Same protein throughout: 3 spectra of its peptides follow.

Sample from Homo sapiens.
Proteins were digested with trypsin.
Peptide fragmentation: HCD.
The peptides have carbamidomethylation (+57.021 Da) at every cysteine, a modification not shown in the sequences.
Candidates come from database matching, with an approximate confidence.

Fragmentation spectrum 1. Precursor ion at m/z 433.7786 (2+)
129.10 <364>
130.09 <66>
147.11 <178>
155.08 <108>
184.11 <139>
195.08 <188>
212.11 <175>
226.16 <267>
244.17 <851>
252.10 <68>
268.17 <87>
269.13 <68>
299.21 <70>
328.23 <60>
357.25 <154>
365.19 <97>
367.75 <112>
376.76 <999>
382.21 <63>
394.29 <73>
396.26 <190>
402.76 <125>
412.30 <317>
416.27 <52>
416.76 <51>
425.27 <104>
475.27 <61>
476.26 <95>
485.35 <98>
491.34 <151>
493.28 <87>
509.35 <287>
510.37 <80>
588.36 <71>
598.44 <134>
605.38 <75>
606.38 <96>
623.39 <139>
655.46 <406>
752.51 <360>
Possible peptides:
  NPGLKIPK: high
Assigned peaks:
129.10 <364> [y1-H2O]
130.09 <66> [y1-NH3]
147.11 <178> [y1]
155.08 <108> [int. PG]
184.11 <139> [a2]
195.08 <188> [b2-NH3]
212.11 <175> [b2]
226.16 <267> [y2-H2O]
244.17 <851> [y2]
252.10 <68> [b3-NH3]
268.17 <87> [int. PGL]
269.13 <68> [b3]
299.21 <70> [int. GLK]
328.23 <60> [y6 2+]
357.25 <154> [y3]
365.19 <97> [b4-NH3]
367.75 <112> [n/a]
376.76 <999> [y7 2+]
382.21 <63> [b4]
394.29 <73> [n/a]
396.26 <190> [int. PGLK]
402.76 <125> [n/a]
412.30 <317> [int. GLKI]
416.27 <52> [n/a]
416.76 <51> [n/a]
425.27 <104> [prec-NH3 2+]
475.27 <61> [n/a]
476.26 <95> [n/a]
485.35 <98> [y4]
491.34 <151> [n/a]
493.28 <87> [b5-NH3]
509.35 <287> [int. PGLKI]
510.37 <80> [n/a]
588.36 <71> [n/a]
598.44 <134> [y5]
605.38 <75> [b6-H2O]
606.38 <96> [n/a]
623.39 <139> [b6]
655.46 <406> [y6]
752.51 <360> [y7]

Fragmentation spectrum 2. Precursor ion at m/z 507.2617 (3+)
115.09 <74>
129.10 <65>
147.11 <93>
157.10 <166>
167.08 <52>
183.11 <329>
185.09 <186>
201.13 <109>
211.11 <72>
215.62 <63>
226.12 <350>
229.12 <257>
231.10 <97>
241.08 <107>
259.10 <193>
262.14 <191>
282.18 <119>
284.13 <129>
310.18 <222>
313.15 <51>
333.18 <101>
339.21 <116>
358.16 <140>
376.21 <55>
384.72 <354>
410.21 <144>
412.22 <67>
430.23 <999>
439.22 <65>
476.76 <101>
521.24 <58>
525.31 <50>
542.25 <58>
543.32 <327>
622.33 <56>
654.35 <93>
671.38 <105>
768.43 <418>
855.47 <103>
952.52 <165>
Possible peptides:
  (-17.03)-QVVEEPSPQLPADK: high
Assigned peaks:
115.09 <74> [n/a]
129.10 <65> [y1-H2O]
147.11 <93> [y1]
157.10 <166> [int. PS-CO]
167.08 <52> [int. PS-H2O]
183.11 <329> [a2]
185.09 <186> [int. PS]
201.13 <109> [int. VE-CO]
211.11 <72> [b2]
215.62 <63> [y4 2+]
226.12 <350> [int. PQ]
229.12 <257> [int. VE]
231.10 <97> [int. EE-CO]
241.08 <107> [int. EE-H2O]
259.10 <193> [int. EE]
262.14 <191> [y2]
282.18 <119> [a3]
284.13 <129> [int. PAD]
310.18 <222> [b3]
313.15 <51> [int. SPQ]
333.18 <101> [y3]
339.21 <116> [int. PQL]
358.16 <140> [int. VEE]
376.21 <55> [y7-NH3 2+]
384.72 <354> [y7 2+]
410.21 <144> [int. PSPQ]
412.22 <67> [y4-H2O]
430.23 <999> [y4]
439.22 <65> [b4]
476.76 <101> [y9 2+]
521.24 <58> [n/a]
525.31 <50> [y5-H2O]
542.25 <58> [n/a]
543.32 <327> [y5]
622.33 <56> [int. PQLPAD]
654.35 <93> [y6-NH3]
671.38 <105> [y6]
768.43 <418> [y7]
855.47 <103> [y8]
952.52 <165> [y9]

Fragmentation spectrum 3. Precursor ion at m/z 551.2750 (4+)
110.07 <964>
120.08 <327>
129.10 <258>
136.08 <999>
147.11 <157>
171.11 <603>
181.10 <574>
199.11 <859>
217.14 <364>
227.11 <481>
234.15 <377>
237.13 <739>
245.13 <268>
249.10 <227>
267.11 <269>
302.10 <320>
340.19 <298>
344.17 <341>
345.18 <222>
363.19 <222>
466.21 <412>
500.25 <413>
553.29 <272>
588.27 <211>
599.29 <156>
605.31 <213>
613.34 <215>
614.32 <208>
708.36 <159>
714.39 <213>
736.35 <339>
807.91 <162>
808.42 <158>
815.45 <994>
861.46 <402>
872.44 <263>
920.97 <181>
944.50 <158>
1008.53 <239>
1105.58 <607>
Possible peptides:
  PTYPELMQHPFFTLHESK: high
Assigned peaks:
110.07 <964> [imm(H)]
120.08 <327> [imm(F)]
129.10 <258> [y1-H2O]
136.08 <999> [imm(Y)]
147.11 <157> [y1]
171.11 <603> [a2]
181.10 <574> [b2-H2O]
199.11 <859> [b2]
217.14 <364> [n/a]
227.11 <481> [int. PE]
234.15 <377> [y2]
237.13 <739> [n/a]
245.13 <268> [int. LM]
249.10 <227> [int. HE-H2O]
267.11 <269> [int. HE]
302.10 <320> [n/a]
340.19 <298> [int. PEL]
344.17 <341> [b3-H2O]
345.18 <222> [y3-H2O]
363.19 <222> [y3]
466.21 <412> [n/a]
500.25 <413> [y4]
553.29 <272> [y9 2+]
588.27 <211> [b5]
599.29 <156> [int. PELMQ]
605.31 <213> [n/a]
613.34 <215> [y5]
614.32 <208> [y15 3+]
708.36 <159> [n/a]
714.39 <213> [y6]
736.35 <339> [b12-NH3 2+]
807.91 <162> [y13 2+]
808.42 <158> [n/a]
815.45 <994> [n/a]
861.46 <402> [y7]
872.44 <263> [y14 2+]
920.97 <181> [y15 2+]
944.50 <158> [n/a]
1008.53 <239> [y8]
1105.58 <607> [y9]

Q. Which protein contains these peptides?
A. Dual specificity mitogen-activated protein kinase kinase 6 (MAP2K6, P52564).

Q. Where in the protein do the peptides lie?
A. NPGLKIPK (10-17), QVVEEPSPQLPADK (269-282), PTYPELMQHPFFTLHESK (303-320).

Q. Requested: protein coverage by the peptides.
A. Coverage by residue: 40 of 334 (12%).